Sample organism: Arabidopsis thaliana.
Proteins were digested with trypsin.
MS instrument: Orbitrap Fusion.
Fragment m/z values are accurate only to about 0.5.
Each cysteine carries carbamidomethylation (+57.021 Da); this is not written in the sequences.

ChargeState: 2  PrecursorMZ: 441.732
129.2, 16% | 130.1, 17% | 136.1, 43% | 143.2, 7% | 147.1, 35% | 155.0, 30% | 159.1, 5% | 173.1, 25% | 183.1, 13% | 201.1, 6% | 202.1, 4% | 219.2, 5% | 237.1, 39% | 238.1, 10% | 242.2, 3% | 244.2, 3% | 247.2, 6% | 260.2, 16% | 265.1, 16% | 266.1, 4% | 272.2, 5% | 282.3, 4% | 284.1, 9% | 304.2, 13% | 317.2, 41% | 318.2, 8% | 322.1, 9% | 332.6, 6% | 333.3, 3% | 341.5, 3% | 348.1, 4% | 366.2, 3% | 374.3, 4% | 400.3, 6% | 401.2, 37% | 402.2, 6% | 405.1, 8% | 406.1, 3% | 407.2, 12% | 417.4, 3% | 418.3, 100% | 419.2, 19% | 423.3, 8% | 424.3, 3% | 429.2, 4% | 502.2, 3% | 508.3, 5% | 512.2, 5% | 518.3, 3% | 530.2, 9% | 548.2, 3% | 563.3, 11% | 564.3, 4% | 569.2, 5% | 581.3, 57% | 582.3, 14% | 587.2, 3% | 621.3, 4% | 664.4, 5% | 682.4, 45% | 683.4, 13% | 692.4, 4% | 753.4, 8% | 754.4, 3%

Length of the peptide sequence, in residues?
Residues: 8.

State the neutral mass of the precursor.
The m/z less the proton mass (1.00728), all multiplied by 2, is 881.449 Da.

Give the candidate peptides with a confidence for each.
EATYTGIK, 99%

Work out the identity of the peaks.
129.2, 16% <y1-18> | 130.1, 17% <y1-17> | 136.1, 43% <immonium Y> | 143.2, 7% <none> | 147.1, 35% <y1> | 155.0, 30% <none> | 159.1, 5% <none> | 173.1, 25% <a2> | 183.1, 13% <b2-18> | 201.1, 6% <b2> | 202.1, 4% <none> | 219.2, 5% <none> | 237.1, 39% <none> | 238.1, 10% <none> | 242.2, 3% <y2-18> | 244.2, 3% <none> | 247.2, 6% <none> | 260.2, 16% <y2> | 265.1, 16% <none> | 266.1, 4% <none> | 272.2, 5% <none> | 282.3, 4% <none> | 284.1, 9% <b3-18> | 304.2, 13% <none> | 317.2, 41% <y3> | 318.2, 8% <none> | 322.1, 9% <none> | 332.6, 6% <none> | 333.3, 3% <none> | 341.5, 3% <none> | 348.1, 4% <none> | 366.2, 3% <none> | 374.3, 4% <none> | 400.3, 6% <y4-18> | 401.2, 37% <y4-17> | 402.2, 6% <y4-17 iso1> | 405.1, 8% <none> | 406.1, 3% <none> | 407.2, 12% <none> | 417.4, 3% <none> | 418.3, 100% <y4> | 419.2, 19% <y4 iso1> | 423.3, 8% <none> | 424.3, 3% <none> | 429.2, 4% <none> | 502.2, 3% <none> | 508.3, 5% <none> | 512.2, 5% <none> | 518.3, 3% <none> | 530.2, 9% <none> | 548.2, 3% <b5-18> | 563.3, 11% <y5-18> | 564.3, 4% <none> | 569.2, 5% <none> | 581.3, 57% <y5> | 582.3, 14% <y5 iso1> | 587.2, 3% <none> | 621.3, 4% <none> | 664.4, 5% <y6-18> | 682.4, 45% <y6> | 683.4, 13% <y6 iso1> | 692.4, 4% <none> | 753.4, 8% <y7> | 754.4, 3% <y7 iso1>

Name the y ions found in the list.
y1, y2, y3, y4, y5, y6 and y7.

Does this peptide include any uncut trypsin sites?
No missed sites.